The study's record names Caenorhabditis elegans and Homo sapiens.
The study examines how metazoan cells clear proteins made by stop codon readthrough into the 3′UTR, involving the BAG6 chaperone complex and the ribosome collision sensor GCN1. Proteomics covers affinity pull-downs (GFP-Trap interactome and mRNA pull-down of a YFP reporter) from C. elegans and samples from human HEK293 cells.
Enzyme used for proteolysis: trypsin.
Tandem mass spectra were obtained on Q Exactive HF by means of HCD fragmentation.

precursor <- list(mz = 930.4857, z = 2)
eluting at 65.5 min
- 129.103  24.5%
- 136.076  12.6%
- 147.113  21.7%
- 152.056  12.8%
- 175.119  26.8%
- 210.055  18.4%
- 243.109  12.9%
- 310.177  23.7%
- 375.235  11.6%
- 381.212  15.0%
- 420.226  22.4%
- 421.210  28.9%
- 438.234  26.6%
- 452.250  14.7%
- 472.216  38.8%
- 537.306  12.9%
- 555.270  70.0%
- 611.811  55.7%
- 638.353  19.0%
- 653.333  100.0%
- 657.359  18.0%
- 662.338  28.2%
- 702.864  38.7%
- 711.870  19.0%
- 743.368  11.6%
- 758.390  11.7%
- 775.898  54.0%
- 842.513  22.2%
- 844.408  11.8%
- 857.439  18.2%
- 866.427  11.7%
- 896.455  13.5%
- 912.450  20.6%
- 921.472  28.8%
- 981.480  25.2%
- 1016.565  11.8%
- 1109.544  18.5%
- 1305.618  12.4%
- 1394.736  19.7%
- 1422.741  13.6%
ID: RAEDSLATHQLTVQYK
P(correct): 0.99
Calculated mass: 1858.9537 Da
Precursor mass error: +1.7 ppm
Bond coverage: 10 of 15
Taxon: Caenorhabditis elegans
Measured neutral mass: 1858.957 Da
Labelled peaks:
129.103: y1-H2O
136.076: imm. Y
147.113: y1
310.177: y2
420.226: y3-H2O
421.210: y3-NH3
438.234: y3
472.216: b4
537.306: y4
555.270: b10²⁺
611.811: b11²⁺
638.353: y5
653.333: b12-H2O²⁺
662.338: b12²⁺
702.864: b13-H2O²⁺
711.870: b13²⁺
743.368: b7
775.898: b14²⁺
844.408: b8
857.439: b15²⁺
921.472: precursor-H2O²⁺
981.480: b9
1016.565: y8
1109.544: b10
1394.736: a13
1422.741: b13